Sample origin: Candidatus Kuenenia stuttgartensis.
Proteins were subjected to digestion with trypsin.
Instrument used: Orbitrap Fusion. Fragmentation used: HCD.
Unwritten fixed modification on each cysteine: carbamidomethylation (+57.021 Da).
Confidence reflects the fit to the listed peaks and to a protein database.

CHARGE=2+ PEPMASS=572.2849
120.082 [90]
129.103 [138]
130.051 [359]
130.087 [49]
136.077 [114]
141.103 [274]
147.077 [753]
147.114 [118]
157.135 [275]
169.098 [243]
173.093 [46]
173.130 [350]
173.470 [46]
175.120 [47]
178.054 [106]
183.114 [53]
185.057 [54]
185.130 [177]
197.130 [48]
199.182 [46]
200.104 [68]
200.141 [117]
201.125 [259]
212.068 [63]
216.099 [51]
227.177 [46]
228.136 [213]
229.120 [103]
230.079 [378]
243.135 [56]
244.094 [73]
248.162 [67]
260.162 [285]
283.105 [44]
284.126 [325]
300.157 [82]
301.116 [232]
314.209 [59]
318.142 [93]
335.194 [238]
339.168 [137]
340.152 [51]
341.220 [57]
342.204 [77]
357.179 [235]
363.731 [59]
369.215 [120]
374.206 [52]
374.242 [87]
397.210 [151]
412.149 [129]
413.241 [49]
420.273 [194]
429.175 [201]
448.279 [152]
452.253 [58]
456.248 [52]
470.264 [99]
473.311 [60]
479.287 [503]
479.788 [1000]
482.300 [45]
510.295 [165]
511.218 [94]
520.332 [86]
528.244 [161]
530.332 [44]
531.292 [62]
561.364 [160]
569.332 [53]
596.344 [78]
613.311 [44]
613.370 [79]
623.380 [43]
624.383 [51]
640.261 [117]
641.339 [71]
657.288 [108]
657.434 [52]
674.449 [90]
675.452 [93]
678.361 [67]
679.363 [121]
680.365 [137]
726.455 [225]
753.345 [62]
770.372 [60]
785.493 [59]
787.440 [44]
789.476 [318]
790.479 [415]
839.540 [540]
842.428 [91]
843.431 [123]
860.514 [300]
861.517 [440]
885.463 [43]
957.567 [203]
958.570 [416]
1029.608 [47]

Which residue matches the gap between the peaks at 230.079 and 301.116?
Here the gap is 71.037, a match for alanine (A) with its residue mass of 71.037.

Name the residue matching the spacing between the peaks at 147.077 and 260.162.
A difference of 113.085 is observed; it matches leucine or isoleucine (L/I), residue mass 113.084.

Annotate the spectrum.
147.077,y1
260.162,y2
374.206,y3
230.079,b2
301.116,b3
429.175,b4
528.244,b5
657.288,b6
770.372,b7
130.051,y1-NH3
243.135,y2-NH3
357.179,y3-NH3
470.264,y4-NH3
212.068,b2-H2O
283.105,b3-H2O
412.149,b4-NH3
511.218,b5-NH3
640.261,b6-NH3
753.345,b7-NH3
341.220,int. INL
342.204,int. VEI
456.248,int. VEIN

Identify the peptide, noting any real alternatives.
DNAQVEINLQ (almost certain, 99%)

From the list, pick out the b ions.
b2, b3, b4, b5, b6 and b7.

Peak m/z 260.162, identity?
m/z 260.162 corresponds to y2, i.e. the last 2 residues (LQ), charge 1+.

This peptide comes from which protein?
PpiC domain-containing protein (kuste3099, Q1Q1H0, Kuenenia stuttgartiensis), residues 415 to 424; it is shared, with other genes numbering 1.